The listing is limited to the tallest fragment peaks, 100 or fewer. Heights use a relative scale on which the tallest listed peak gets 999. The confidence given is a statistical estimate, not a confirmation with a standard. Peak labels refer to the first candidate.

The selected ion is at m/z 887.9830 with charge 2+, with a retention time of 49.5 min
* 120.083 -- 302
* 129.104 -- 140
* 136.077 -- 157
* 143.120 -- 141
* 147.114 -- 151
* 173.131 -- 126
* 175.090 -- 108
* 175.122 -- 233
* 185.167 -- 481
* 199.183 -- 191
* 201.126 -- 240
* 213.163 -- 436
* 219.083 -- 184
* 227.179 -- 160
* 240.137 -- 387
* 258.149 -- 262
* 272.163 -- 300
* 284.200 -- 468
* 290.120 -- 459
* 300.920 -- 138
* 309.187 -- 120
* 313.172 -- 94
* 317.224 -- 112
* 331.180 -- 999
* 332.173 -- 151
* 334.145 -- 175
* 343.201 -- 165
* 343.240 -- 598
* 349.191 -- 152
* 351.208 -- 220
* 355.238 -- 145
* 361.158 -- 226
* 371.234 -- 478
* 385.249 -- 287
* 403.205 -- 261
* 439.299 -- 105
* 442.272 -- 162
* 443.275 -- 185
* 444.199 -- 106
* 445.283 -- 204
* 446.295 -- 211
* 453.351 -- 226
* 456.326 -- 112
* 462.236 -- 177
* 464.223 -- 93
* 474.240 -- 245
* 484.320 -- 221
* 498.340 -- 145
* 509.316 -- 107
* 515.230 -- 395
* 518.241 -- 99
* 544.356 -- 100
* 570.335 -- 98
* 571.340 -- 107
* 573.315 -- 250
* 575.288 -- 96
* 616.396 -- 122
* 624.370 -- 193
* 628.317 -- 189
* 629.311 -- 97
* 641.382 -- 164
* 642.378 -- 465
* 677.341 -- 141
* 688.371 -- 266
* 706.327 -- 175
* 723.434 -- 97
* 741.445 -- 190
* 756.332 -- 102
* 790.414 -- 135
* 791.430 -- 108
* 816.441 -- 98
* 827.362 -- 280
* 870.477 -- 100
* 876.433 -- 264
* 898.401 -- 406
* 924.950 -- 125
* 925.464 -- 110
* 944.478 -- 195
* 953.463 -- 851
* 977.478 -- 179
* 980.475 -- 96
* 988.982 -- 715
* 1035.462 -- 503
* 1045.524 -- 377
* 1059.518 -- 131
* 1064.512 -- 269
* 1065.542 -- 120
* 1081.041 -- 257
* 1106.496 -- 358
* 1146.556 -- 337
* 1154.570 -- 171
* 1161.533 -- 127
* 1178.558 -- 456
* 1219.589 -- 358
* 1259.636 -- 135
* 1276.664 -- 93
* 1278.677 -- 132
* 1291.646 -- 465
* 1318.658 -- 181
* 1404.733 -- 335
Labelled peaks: {"y1": 147.114, "y2": 349.191, "y3": 464.223, "y5": 706.327, "y7": 876.433, "y8": 977.478, "y9": 1064.512, "y10": 1178.558, "y11": 1291.646, "y12": 1404.733, "b2": 201.126, "b3": 258.149, "b4": 371.234, "b5": 484.320, "y1-H2O": 129.104, "y2-H2O": 331.180, "y10-NH3": 1161.533, "b3-H2O": 240.137, "a2": 173.131, "a4": 343.240, "a5": 456.326}
Top hit: VTGIILNSTGLNQDW[Oxidation]K (highly likely)
Calculated mass: 1773.9261 Da; Precursor error: +14.3 ppm; Explained intensity: 27%; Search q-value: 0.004; Neutral mass: 1773.951 Da

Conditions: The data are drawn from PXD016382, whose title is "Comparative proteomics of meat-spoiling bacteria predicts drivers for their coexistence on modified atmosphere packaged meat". Recorded for this sample: material: bacterial cells; medium: meat simulation medium; time: exponential growth phase. Proteins were proteolysed with trypsin. Spectra from Q Exactive HF-X, fragmentation method HCD.